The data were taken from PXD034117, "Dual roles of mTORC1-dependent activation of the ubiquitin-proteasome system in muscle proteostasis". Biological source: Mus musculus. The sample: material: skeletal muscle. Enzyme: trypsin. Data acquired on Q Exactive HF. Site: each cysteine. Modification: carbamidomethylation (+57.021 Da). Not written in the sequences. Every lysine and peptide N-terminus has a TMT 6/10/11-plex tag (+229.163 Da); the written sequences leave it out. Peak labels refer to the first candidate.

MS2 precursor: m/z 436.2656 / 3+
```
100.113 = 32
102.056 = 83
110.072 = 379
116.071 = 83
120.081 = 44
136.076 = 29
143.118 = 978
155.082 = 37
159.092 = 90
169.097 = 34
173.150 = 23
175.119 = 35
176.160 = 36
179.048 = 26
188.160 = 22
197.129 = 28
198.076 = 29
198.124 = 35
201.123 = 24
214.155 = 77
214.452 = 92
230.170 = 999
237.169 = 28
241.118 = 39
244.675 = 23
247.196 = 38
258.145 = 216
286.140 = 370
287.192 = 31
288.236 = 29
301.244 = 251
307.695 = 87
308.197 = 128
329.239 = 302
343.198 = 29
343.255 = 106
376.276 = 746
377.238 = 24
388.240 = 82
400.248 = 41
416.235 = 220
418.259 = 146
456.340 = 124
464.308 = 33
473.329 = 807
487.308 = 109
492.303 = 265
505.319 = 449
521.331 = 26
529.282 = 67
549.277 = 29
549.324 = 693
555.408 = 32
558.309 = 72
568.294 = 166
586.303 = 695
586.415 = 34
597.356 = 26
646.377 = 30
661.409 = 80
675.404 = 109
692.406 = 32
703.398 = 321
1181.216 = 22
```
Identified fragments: 376.276 -> y1; 505.319 -> y2; 661.409 -> y4; 329.239 -> b1; 492.303 -> b2; 549.324 -> b3; 646.377 -> b4; 703.398 -> b5; 487.308 -> y2-H2O; 301.244 -> a1; 464.308 -> a2; 521.331 -> a3; 675.404 -> a5; 286.140 -> int. GVE; 102.056 -> imm E; 136.076 -> imm Y; 230.170 -> tag ion
Putative IDs:
1. VYGPGVEK	very high
Modified residues: only the fixed ones
Molecular formula: C55[13C]8H101N11[15N]2O16
Precursor mass error: +3.9 ppm
Protein match: Filamin-C (Flnc, Q8VHX6)
Location: 770-777
Species: Mus musculus
Observed mass: 1305.775 Da